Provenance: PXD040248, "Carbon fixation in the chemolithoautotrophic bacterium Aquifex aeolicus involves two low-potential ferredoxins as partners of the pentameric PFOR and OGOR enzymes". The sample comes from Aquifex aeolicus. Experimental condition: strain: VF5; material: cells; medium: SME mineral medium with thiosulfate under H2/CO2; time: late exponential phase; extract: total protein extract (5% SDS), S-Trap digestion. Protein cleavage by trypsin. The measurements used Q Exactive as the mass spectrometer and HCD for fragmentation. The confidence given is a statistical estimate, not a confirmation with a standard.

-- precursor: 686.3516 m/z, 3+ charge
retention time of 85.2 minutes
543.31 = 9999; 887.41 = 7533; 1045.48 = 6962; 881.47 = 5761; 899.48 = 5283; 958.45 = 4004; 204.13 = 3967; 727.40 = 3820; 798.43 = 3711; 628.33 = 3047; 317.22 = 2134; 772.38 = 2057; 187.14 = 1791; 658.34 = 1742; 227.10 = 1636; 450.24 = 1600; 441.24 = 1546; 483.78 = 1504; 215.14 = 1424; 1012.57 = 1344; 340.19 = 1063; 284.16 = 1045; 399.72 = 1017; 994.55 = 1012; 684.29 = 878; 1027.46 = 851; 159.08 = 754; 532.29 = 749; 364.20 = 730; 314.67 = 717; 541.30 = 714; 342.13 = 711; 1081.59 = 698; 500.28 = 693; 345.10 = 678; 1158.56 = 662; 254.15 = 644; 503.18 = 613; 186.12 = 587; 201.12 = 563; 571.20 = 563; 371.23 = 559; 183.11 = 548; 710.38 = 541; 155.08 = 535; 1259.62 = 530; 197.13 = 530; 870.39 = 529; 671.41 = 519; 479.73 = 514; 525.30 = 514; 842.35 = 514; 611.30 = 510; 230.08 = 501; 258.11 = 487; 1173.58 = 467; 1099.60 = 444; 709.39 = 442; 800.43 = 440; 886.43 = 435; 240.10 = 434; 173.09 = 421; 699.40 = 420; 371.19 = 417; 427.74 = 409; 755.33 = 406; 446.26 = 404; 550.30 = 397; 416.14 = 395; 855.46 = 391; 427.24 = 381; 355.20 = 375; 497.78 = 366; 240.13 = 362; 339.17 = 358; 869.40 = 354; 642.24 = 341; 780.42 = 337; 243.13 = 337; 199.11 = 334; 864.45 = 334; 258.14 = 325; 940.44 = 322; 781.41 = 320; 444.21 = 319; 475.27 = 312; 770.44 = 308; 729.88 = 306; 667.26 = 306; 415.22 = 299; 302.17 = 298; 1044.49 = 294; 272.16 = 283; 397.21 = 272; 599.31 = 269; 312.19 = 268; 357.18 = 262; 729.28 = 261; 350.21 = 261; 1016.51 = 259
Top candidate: KEIEQVATISAN[+0.9840]NDPEIGK (very strong)
Chemical formula: C87H145N23O34 | Theoretical neutral mass: 2056.0324 Da | Cleavages seen: 15 of 18 | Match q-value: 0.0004 | Protein: Chaperonin GroEL (groEL, O67943) | Position in protein: 142-160 | Stretches of unproven order: K1-E2, E4-Q5, G18-K19
Peak annotations:
y5 543.31
y8 887.41
y10 1045.48
b8-H2O 881.47
b8 899.48
y9 958.45
y2 204.13
b6 727.40
b7 798.43
b5 628.33
y3 317.22
y7 772.38
internal-TI-CO 187.14
y6 658.34
internal-PE 227.10
b8++ 450.24
b8-H2O++ 441.24
internal-TI 215.14
b9 1012.57
internal-PEI 340.19
internal-TIS-H2O 284.16
b7++ 399.72
b9-H2O 994.55
y10-H2O 1027.46
internal-SA 159.08
b6++ 364.20
b5++ 314.67
b10-H2O++ 541.30
internal-DPE 342.13
b10-H2O 1081.59
internal-N[+0.9840]ND 345.10
y11 1158.56
y2-H2O 186.12
internal-IS 201.12
b3 371.23
internal-IS-H2O 183.11
internal-AT-H2O 155.08
y12 1259.62
internal-TI-H2O 197.13
y9++ 479.73
y5-H2O 525.30
b5-NH3 611.30
internal-N[+0.9840]N 230.08
internal-EQ 258.11
b10 1099.60
b6-H2O 709.39
internal-EQ-H2O 240.10
internal-AT 173.09
internal-IEQ 371.19
y4 446.26
b10++ 550.30
internal-AN[+0.9840]ND 416.14
b6-H2O++ 355.20
b9-H2O++ 497.78
b2-H2O 240.13
internal-EQV-H2O 339.17
y8-H2O 869.40
b7-H2O 780.42
internal-EI 243.13
internal-PE-CO 199.11
b2 258.14
y9-H2O 940.44
b7-NH3 781.41
y8++ 444.21
a7 770.44
internal-TIS 302.17
y5++ 272.16
internal-PEIG 397.21
internal-EQV 357.18